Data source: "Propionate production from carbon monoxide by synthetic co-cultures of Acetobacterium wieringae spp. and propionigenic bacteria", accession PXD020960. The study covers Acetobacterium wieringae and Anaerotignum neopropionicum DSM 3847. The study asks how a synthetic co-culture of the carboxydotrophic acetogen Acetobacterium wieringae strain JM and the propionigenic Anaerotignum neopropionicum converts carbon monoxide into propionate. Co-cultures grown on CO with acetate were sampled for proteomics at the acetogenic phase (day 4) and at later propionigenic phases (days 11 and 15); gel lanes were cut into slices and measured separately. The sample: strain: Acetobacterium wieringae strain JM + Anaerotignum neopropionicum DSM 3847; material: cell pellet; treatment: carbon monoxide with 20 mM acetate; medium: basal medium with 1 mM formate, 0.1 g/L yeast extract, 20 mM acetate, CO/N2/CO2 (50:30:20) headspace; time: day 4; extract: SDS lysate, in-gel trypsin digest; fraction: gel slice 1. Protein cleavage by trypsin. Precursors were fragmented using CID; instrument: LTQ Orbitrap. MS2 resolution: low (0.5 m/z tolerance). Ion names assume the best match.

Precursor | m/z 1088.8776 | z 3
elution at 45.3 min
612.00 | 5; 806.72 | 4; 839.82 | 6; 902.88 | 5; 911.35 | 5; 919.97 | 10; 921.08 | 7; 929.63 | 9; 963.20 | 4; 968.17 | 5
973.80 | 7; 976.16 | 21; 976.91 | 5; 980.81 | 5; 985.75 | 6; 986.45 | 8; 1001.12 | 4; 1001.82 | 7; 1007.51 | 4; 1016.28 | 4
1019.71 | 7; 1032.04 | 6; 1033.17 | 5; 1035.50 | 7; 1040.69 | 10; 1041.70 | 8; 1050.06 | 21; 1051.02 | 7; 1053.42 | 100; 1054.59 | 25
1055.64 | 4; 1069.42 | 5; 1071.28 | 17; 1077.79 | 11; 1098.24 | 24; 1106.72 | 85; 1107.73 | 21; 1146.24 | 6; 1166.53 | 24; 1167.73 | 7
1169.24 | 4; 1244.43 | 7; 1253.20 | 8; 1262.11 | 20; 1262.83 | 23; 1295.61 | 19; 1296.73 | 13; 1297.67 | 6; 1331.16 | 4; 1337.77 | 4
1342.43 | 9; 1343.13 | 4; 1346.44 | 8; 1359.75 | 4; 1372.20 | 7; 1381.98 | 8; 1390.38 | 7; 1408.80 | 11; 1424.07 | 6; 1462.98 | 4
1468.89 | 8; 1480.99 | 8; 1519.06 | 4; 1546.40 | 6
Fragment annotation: 919.97 [b18-18(2+)], 985.75 [b19(2+)], 1035.50 [y8-18], 1050.06 [b20(2+)], 1053.42 [y8], 1054.59 [y8 isotope], 1106.72 [b21(2+)], 1166.53 [y9], 1253.20 [y21(2+) or b24-18(2+)], 1262.11 [b24(2+)], 1295.61 [y10], 1296.73 [y10 isotope], 1342.43 [b25(2+)], 1408.80 [y11], 1480.99 [b27(2+)]
Proposed peptide: EVTGTSGQTILEVARENAIEIPTLC[Carbamidomethyl]YDER (prob. 90%)
Monoisotopic mass: 3263.5980 Da | Precursor mass error: +4.0 ppm | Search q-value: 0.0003 | From protein: Molybdopterin-dependent oxidoreductase (FXB42_01835, A0A5D0WW32) | Protein positions: 12-40 | Protein's organism: Acetobacterium wieringae | Precursor neutral mass: 3263.611 Da